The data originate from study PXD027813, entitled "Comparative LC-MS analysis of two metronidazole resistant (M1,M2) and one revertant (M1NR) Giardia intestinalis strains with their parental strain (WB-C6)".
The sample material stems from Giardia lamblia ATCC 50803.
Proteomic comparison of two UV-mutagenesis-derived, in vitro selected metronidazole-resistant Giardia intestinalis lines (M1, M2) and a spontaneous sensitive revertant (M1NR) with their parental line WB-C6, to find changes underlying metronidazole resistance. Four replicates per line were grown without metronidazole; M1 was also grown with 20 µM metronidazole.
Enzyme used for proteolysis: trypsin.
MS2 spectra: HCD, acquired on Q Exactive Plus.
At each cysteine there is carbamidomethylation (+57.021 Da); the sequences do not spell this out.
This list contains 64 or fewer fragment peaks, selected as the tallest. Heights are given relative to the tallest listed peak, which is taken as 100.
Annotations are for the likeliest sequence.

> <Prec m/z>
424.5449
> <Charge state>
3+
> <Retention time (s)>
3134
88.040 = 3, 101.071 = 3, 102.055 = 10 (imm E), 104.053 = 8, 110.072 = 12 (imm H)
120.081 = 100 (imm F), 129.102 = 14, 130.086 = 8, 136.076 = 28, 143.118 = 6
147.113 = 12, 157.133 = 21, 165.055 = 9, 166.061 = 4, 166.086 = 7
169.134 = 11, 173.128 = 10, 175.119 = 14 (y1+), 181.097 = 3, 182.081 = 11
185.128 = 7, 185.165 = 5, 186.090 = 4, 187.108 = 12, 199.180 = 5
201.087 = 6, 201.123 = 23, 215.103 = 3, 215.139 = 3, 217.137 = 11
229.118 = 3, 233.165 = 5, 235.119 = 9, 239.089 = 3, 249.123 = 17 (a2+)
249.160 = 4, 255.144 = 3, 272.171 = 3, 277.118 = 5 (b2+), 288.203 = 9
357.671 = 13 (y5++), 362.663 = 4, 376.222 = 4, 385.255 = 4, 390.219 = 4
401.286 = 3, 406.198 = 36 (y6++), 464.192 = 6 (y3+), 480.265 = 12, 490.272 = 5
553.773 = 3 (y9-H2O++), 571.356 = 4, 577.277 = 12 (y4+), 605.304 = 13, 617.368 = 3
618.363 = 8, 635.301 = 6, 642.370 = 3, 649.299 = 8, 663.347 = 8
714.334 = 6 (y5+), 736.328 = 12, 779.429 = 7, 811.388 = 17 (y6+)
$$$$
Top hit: FEALPHLCER
Reliability: firm, 99%
Monoisotopic mass: 1270.6128 Da
Precursor error: +0.0 ppm
Share of listed intensity explained: 40%
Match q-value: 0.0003
From protein: Kinase, NEK (GL50803_00102034, A8BJ55)
Residues: 740-749
Taxon: Giardia intestinalis
Measured neutral mass: 1270.613 Da
Order not fixed by the main ion series: F1-E2, A3-L4, C8-E9